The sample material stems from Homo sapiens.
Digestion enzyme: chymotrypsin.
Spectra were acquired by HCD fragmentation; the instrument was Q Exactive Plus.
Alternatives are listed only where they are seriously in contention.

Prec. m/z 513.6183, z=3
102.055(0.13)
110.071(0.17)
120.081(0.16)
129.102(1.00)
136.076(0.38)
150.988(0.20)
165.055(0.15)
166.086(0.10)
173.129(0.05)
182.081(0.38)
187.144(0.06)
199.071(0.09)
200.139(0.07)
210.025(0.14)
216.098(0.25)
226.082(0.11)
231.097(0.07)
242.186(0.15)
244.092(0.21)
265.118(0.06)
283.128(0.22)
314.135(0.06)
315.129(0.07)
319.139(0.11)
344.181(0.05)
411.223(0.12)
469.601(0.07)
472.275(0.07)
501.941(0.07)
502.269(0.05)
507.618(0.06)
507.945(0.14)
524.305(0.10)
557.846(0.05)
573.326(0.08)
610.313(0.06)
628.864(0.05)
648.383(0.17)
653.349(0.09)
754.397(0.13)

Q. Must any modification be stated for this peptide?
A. Modifications to report: none.

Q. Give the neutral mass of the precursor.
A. With 1.00728 as the proton mass, (m/z − 1.00728) × 3 = 1537.833 Da.

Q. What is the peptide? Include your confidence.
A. NEAKKTLTELKTY
Chance of being right: 0.99
Next best: none found

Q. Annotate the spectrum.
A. imm E = 102.06 | imm Y = 136.08 | y1 = 182.08 | internal AK = 200.14 | a2 = 216.10 | b2-18 = 226.08 | internal TE = 231.10 | internal LK = 242.19 | b2 = 244.09 | y2-18 = 265.12 | y2 = 283.13 | b3 = 315.13 | internal LTE = 344.18 | y3 = 411.22 | internal TELK = 472.28 | prec-18^3 = 507.62 | prec-17^3 = 507.95 | y4 = 524.31 | b11^2 = 628.86 | y11^2 = 648.38 | y5 = 653.35 | y6 = 754.40